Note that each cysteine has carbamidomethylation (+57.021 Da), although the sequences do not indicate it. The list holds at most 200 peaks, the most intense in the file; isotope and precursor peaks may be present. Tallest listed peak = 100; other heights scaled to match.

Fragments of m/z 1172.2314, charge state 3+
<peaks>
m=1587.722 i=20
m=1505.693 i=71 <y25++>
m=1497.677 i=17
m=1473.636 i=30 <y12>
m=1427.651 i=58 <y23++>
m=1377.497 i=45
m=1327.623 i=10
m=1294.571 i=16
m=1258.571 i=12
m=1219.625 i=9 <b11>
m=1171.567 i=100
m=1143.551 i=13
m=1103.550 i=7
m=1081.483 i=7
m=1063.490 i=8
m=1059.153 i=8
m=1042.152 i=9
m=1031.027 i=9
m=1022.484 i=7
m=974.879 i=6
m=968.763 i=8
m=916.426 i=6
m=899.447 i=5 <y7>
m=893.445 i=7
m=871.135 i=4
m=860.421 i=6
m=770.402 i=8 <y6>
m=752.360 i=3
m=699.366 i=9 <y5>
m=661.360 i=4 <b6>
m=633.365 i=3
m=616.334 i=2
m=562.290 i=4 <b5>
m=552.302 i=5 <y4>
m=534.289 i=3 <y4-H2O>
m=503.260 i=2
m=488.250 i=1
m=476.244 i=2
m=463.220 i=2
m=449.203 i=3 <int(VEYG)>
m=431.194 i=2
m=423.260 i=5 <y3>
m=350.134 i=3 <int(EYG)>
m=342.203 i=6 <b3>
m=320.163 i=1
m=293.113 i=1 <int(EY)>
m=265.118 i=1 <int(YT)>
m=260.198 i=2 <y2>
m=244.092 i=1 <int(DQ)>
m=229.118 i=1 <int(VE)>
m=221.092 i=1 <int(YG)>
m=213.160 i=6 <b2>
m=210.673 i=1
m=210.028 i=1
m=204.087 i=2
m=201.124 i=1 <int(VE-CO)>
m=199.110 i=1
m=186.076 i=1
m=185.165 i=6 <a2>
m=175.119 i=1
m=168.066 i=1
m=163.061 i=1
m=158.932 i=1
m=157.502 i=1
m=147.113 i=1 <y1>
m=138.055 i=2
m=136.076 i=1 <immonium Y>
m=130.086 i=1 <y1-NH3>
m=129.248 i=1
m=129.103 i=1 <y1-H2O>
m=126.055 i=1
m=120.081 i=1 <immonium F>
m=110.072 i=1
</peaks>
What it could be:
1) LVEYGVVSEKDRDQLFYTDDENEAFEYLK | 99%
Modified residues: none; Error: +7.4 ppm; Intensity explained: 41%; Bond coverage: 14 of 28; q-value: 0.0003; Species: Toxoplasma gondii; Neutral mass: 3513.672 Da; Order not fixed by the main ion series: L1-V2, V7-D11, R12-Y17, T18-N22

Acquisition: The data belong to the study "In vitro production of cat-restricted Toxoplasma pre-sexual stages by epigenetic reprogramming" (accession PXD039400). Organisms in this study: Homo sapiens and Toxoplasma gondii RH. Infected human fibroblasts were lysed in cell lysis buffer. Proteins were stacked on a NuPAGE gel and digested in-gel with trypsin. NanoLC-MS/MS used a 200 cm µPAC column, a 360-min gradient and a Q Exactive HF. Sample details: strain: RH AP2XII-1 mAID / AP2XI-2 mAID; material: infected human foreskin fibroblast cells; genotype: AP2XII-1 and AP2XI-2 conditional double knockdown (auxin-inducible degron); treatment: indole-3-acetic acid (AP2 depletion); time: 48 h; medium: DMEM with 10% fetal bovine serum. Proteins were proteolysed with trypsin. MS used: Q Exactive HF.